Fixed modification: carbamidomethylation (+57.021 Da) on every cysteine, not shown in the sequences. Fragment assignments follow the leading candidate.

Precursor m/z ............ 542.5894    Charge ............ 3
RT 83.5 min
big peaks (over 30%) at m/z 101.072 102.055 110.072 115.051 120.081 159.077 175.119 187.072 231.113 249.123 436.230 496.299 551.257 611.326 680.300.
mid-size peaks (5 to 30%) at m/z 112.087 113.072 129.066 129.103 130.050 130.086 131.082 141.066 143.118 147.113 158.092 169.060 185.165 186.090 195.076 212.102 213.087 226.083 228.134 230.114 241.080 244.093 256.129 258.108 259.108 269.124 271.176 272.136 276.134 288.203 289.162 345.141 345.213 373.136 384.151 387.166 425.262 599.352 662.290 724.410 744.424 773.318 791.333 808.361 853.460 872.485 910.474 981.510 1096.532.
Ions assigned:
ion	m/z
y(1)	175.12
y(2)	288.20
y(3)	425.26
y(4)	496.30
y(5)	611.33
y(6)	724.41
y(7)	853.46
y(8)	910.47
y(9)	981.51
y(10)	1096.53
b(2)	115.05
b(3)	244.09
y(1)-NH3	158.09
y(2)-NH3	271.18
b(3)-H2O	226.08
b(5)-H2O	384.15
int. AGE	258.11
int. TQD	345.14
int. DAGE	373.14
imm. Q	101.07
imm. E	102.06
imm. H	110.07
imm. R-NH3	112.09
Peptide call: GGEGTQDAGEIDAHLR
Estimated confidence: secure, 99%
Calculated monoisotopic mass: 1624.7441 Da
Precursor mass error: +1.4 ppm
Share of listed intensity explained: 40%
Bonds covered: 12 of 15
Organism: Bordetella bronchiseptica
Precursor neutral mass: 1624.746 Da
Probable co-eluting peptide: EFQEDFNR/2 at m/z 542.74, with y(2) 289.16, y(3) 436.23, y(4) 551.26, y(5) 680.30, y(6) 808.36

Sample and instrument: Organism of origin: Bordetella bronchiseptica. Protease: trypsin. Measured on Q Exactive.